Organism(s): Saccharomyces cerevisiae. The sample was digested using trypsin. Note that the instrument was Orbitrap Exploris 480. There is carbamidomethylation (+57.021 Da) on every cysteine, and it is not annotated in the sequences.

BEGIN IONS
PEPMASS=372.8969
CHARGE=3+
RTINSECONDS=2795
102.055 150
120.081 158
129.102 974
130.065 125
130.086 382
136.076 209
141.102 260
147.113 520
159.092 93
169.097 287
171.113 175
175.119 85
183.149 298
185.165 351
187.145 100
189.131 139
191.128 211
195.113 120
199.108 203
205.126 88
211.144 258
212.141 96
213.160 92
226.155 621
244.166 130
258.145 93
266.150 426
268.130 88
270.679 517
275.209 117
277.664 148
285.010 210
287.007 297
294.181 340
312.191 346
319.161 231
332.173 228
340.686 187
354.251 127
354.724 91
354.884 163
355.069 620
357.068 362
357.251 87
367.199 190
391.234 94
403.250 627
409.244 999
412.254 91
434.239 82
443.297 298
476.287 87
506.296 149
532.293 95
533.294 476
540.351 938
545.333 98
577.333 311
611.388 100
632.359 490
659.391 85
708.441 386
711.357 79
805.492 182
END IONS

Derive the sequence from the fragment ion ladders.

Precursor: m/z 372.8969; charge: 3+; neutral mass: 1115.669 Da.

y ions: C-terminus first, starting mass water plus a proton (19.018):
y1 147.113: +128.095 = K
y2 275.209: +128.096 = K
y4 443.297: +168.088 = tentatively A + P, order unknown
y5 540.351: +97.054 = P
y6 611.388: +71.037 = A
y7 708.441: +97.053 = P
y8 805.492: +97.051 = P
Spacing between the final y ion and MH+: 311.18 = an unresolved gap

In the b series, reading runs from the N-terminus and begins at a proton (1.007):
b2 199.108: +198.101 = tentatively P + T, order unknown
b3 312.191: +113.083 = L/I
b4 409.244: +97.053 = P
b5 506.296: +97.052 = P
b6 577.333: +71.037 = A

These singly charged ions give only part of the sequence: {198.101}LPPAP{168.088}KK. Leu and Ile weigh the same, so both are written L.

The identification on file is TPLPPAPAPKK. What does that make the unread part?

198.101: TP, 198.100 by calculation
168.088: AP, 168.090 by calculation
Peptide mass: 1115.670 Da (calculated).

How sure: almost certain, 99%
Peak labels:
129.102 y1-H2O
130.086 y1-NH3
141.102 PA-CO internal
147.113 y1
169.097 PA internal
171.113 a2
183.149 PL-CO internal
195.113 PP internal
199.108 b2
211.144 PL internal
226.155 PK internal
266.150 PPA internal
270.679 y5^2
275.209 y2
294.181 b3-H2O
312.191 b3
354.251 y3-H2O
354.724 y7^2
391.234 b4-H2O
403.250 y8^2
409.244 b4
434.239 PPAPA internal
443.297 y4
476.287 PLPPA internal
506.296 b5
540.351 y5
577.333 b6
611.388 y6
708.441 y7
805.492 y8